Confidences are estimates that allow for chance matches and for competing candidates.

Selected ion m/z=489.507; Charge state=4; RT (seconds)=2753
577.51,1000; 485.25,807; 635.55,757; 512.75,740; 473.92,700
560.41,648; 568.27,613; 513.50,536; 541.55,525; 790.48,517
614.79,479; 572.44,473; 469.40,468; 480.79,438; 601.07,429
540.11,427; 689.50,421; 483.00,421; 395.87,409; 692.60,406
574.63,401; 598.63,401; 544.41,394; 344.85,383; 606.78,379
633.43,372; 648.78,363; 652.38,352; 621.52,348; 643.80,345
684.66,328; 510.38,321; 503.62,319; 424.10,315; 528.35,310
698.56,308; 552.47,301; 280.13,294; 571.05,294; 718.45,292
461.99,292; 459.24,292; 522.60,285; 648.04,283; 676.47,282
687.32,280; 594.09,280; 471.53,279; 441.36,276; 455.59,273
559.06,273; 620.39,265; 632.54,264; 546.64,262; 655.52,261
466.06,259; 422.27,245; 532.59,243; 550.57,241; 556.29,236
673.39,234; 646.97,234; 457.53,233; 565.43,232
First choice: SKVGSLTEESFTEGKISR, probability 99%
PTMs: none | Theoretical neutral mass: 1954.0007 Da | Intensity explained: 27% | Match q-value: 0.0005 | Organism: Pogona vitticeps
Fragment ions: 441.36 is b(5)-H2O | 457.53 is b(9)-H2O++ | 459.24 is b(5) | 485.25 is p-H2O++++ | 512.75 is y(9)++ | 560.41 is y(5) | 572.44 is b(6) | 577.51 is y(10)++ | 655.52 is b(7)-H2O | 673.39 is b(7) | 689.50 is y(6) | 692.60 is y(12)++ | 698.56 is b(13)++ | 790.48 is y(7)

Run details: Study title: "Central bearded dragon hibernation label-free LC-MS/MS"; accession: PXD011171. The sample was taken from Pogona vitticeps. The proteins had been digested by trypsin. Analysis was carried out on Orbitrap Fusion Lumos. Fragment tolerance: 0.5 m/z.